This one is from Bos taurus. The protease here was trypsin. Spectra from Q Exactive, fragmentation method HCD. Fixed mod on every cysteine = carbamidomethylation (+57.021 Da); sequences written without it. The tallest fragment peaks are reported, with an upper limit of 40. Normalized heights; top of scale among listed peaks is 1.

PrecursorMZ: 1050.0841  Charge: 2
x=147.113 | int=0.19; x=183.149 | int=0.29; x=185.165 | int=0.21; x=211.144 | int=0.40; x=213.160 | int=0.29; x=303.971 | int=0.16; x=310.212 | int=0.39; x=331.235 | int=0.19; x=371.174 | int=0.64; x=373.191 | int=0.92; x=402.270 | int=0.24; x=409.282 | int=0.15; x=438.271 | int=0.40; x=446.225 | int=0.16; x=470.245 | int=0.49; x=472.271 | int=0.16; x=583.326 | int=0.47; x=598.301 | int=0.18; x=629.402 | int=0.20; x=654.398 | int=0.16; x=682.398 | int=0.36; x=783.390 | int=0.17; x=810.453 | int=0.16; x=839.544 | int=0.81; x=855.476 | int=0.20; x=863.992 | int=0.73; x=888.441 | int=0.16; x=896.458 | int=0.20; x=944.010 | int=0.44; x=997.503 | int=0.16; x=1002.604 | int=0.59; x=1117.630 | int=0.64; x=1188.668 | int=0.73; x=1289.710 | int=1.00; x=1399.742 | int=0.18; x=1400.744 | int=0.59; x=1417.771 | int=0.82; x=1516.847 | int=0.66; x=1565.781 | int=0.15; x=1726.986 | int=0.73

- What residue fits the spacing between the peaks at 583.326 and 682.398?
  For a gap of 99.072, the match is valine (V), with residue mass 99.068.

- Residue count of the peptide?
  Length: 19 residues.

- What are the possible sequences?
  #1 VLCPIVQTADYPINLAAIK	99%

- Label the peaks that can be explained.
  y1 147.113
int. PI-CO 183.149
a2 185.165
int. PI 211.144
b2 213.160
int. PIV 310.212
y3 331.235
int. LCP 371.174
b3 373.191
y4 402.270
int. PIVQ 438.271
b4 470.245
b5 583.326
y6 629.402
a6 654.398
b6 682.398
b7 810.453
y8 839.544
y16-NH3++ 855.476
y16++ 863.992
y17++ 944.010
y9 1002.604
y10 1117.630
y11 1188.668
y12 1289.710
y13-H2O 1399.742
y13-NH3 1400.744
y13 1417.771
y14 1516.847
y16 1726.986

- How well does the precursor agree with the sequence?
  The calculated value is m/z 1050.0821, and the resulting error is +1.9 ppm.